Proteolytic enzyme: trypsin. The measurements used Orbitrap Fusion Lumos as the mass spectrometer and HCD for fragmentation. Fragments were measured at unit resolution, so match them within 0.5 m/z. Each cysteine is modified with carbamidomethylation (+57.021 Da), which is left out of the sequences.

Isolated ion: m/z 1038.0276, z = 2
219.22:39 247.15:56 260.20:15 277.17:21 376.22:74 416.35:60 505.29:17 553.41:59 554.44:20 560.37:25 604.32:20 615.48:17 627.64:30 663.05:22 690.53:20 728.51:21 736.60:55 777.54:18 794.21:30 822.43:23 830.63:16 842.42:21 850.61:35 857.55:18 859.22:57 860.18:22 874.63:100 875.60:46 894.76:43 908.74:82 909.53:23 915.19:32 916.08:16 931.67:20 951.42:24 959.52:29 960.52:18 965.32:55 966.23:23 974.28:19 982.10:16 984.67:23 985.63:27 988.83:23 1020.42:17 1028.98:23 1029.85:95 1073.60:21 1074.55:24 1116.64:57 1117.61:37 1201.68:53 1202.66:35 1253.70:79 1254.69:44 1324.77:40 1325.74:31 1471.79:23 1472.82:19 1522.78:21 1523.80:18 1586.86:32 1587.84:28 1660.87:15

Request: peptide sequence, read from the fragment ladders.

For the precursor at m/z 1038.0276 in charge state 2+, the neutral mass is 2074.041 Da.

The y ions, taken from the C-terminus, build up from water plus a proton (19.018):
y2 260.20: +241.18 = a gap consistent with K/Q + L/I
y? 416.35: +156.15 = a gap consistent with R, or G + V
y? 553.41: +137.06 = H
y? 690.53: +137.12 = H
y? 777.54: +87.01 = S
y? 874.63: +97.09 = P
y? 1116.64: +242.01 = a gap consistent with E + L/I, or K/Q + N
y? 1253.70: +137.06 = H
y? 1324.77: +71.07 = A
y? 1471.79: +147.02 = F
y? 1586.86: +115.07 = D
MH+ minus the last y ion: 488.19 = an open gap

b series, read from the N-terminus, starting from a proton (1.007):
b2 247.15: +246.14 = a gap consistent with D + M, or F + V, or M(+15.99) + V
b3 376.22: +129.07 = E
b5 604.32: +228.10 = a gap consistent with D + L/I, or E + V, or M + P, or N + N
b7 822.43: +218.11 = a gap consistent with A + F, or A + M(+15.99), or M + S
b8 959.52: +137.09 = H
b9 1073.60: +114.08 = N
b10 1201.68: +128.08 = K/Q
b? 1522.78: +321.10 = an open gap

The complement of y 1586.86 lies 112.98 from b 376.22: L/I

That gives <gap 246.14>ELDFAHN(K/Q)PSHH<gap 156.15><gap 241.18>; these steps do not settle the rest. Read L as L or I.

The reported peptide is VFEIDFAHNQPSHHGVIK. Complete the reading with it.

246.14 Da is VF, whose residues add up to 246.137.
156.15 Da is GV, whose residues add up to 156.090.
241.18 Da is IK, whose residues add up to 241.179.
Whole peptide: calculated 2074.038 Da, measured 2074.041.

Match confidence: 99%
Assigned peaks: 874.63 -> y8; 908.74 -> b16(2+); 1253.70 -> y11; 376.22 -> b3; 416.35 -> y4; 553.41 -> y5; 859.22 -> b15(2+); 1116.64 -> y10; 247.15 -> b2; 736.60 -> y13(2+); 965.32 -> b17(2+); 1201.68 -> b10; 875.60 -> y8 isotope; 1254.69 -> y11 isotope; 1324.77 -> y12; 219.22 -> a2; 1117.61 -> y10 isotope; 850.61 -> y15(2+); 1202.66 -> b10 isotope; 915.19 -> y16(2+); 1586.86 -> y14; 1325.74 -> y12 isotope; 794.21 -> y14(2+); 627.64 -> y11(2+); 959.52 -> b8; 1587.84 -> y14 isotope; 985.63 -> y9-NH3; 1028.98 -> precursor-H2O(2+); 984.67 -> y9-H2O; 988.83 -> y17(2+); 1471.79 -> y13; 822.43 -> b7; 663.05 -> y12(2+); 1522.78 -> b13; 1073.60 -> b9; 554.44 -> y5 isotope; 690.53 -> y6; 604.32 -> b5; 1472.82 -> y13 isotope; 857.55 -> y8-NH3; 777.54 -> y7; 960.52 -> b8 isotope; 1523.80 -> b13 isotope; 830.63 -> b14(2+); 260.20 -> y2